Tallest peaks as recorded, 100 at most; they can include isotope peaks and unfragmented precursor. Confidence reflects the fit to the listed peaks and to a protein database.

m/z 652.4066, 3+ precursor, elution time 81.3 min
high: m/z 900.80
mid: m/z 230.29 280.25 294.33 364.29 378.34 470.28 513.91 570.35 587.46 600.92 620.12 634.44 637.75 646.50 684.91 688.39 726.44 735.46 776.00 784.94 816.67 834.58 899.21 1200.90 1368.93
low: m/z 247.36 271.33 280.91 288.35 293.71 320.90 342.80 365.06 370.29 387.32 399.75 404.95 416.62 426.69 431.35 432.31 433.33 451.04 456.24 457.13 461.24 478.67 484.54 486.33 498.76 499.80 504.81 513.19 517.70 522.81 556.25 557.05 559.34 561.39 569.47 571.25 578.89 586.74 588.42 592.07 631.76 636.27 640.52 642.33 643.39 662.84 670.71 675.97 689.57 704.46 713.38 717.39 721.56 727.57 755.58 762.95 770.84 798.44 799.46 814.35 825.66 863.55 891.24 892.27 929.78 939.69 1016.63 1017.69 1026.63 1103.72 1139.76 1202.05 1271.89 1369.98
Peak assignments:
ion	m/z
y2	288.35
y3	387.32
y4	486.33
y6	688.39
y7	816.67
y8	929.78
y9	1016.63
y10	1103.72
y11	1200.90
y11 2+	600.92
y12	1271.89
b3	755.58
b3 2+	378.34
b5	939.69
b5 2+	470.28
b6	1026.63
b6 2+	513.91
b7	1139.76
b8 2+	634.44
b10 2+	735.46
b11 2+	784.94
b12 2+	834.58
b13 2+	891.24
y2-NH3	271.33
y5-H2O	569.47
b7-H2O 2+	561.39
b11-H2O 2+	776.00
b1 2+ or y5 2+	294.33
b7 2+ or y5-NH3	570.35
y5 or b1	587.46
y13-H2O 2+ or b9-H2O 2+	675.97
y13 2+ or b9 2+	684.91
y13 or b9	1368.93
precursor-H2O 3+	646.50
y6 13C	689.57
y9 13C	1017.69
y11 13C	1202.05
Candidates:
1. [TMT6plex]-K[TMT6plex]PAPSSLQTTVVIR [99%]
Chemical formula: C82[13C]8H157N21[15N]2O24 | Calculated monoisotopic mass: 1954.1981 Da | Precursor mass error: -0.1 ppm | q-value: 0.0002 | From protein: Ribosome production factor 1 (PAPYR_6219, A0ABQ8UI52) | Protein's organism: Paratrimastix pyriformis | Measured neutral mass: 1954.198 Da | Residues the ladder does not order: K1-P2

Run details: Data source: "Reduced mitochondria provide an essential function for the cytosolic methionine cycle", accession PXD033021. The sample originates from Paratrimastix pyriformis. Conditions of this sample: material: cells; tmt channels: differential centrifugation subcellular fractions (LOPIT). Protease for the digest: trypsin. Peptides were fragmented with CID and the spectra were recorded on Orbitrap Fusion. Fragment tolerance: 0.5 m/z.